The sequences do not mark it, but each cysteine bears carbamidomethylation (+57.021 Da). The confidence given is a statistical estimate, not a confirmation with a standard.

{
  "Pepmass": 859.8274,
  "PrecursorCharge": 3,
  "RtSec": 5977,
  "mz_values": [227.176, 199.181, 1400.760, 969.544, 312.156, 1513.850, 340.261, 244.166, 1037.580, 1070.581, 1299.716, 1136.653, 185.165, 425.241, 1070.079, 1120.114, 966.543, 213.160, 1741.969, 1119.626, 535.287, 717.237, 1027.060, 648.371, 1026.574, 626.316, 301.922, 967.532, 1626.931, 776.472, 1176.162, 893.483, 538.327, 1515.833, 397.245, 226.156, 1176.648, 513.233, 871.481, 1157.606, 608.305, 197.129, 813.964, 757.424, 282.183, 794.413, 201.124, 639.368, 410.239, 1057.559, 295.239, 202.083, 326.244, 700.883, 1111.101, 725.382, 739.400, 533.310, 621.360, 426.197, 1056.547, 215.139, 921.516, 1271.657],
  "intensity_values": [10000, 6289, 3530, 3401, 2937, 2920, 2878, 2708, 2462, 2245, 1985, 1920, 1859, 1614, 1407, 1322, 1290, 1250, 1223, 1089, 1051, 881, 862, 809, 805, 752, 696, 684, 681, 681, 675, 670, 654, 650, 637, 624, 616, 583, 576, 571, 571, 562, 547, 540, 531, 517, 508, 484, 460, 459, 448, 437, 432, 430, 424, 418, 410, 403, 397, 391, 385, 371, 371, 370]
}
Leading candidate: LLIVSNPVDILTYVAW(+3.99)KISGFPK (prob. 90%)
Chemical formula: C124H197N27O32; Calculated mass: 2576.4618 Da; Order not fixed by the main ion series: P7-V8, S19-F21, P22-K23
Fragment matches:
227.176 → b2
199.181 → a2
1400.760 → y12
969.544 → y17²⁺
312.156 → internal PVD
1513.850 → y13
340.261 → b3
244.166 → y2
1037.580 → y9
1070.581 → y19²⁺+i
1299.716 → y11
1136.653 → y10
185.165 → internal IV-CO
425.241 → internal PVDI
1070.079 → y19²⁺
966.543 → y8
213.160 → internal IV
1741.969 → y15
1119.626 → y20²⁺
535.287 → y5
648.371 → y6
1026.574 → y18²⁺
1626.931 → y14
776.472 → y7
1176.162 → y21²⁺
538.327 → internal PVDIL
226.156 → y2-H2O
871.481 → y15²⁺
197.129 → internal PV
813.964 → y14²⁺
757.424 → y13²⁺
201.124 → internal IS
639.368 → internal PVDILT
202.083 → internal SN
326.244 → internal LIV
700.883 → y12²⁺
1111.101 → y20-NH3²⁺
426.197 → internal NPVD
215.139 → internal LT

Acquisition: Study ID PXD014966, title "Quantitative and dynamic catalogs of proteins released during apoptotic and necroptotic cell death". Sample species: Homo sapiens. Recorded for this sample: treatment: vehicle (DMSO); time: 7 h; method: label-free. The proteins had been digested by trypsin. Fragmentation was carried out by HCD.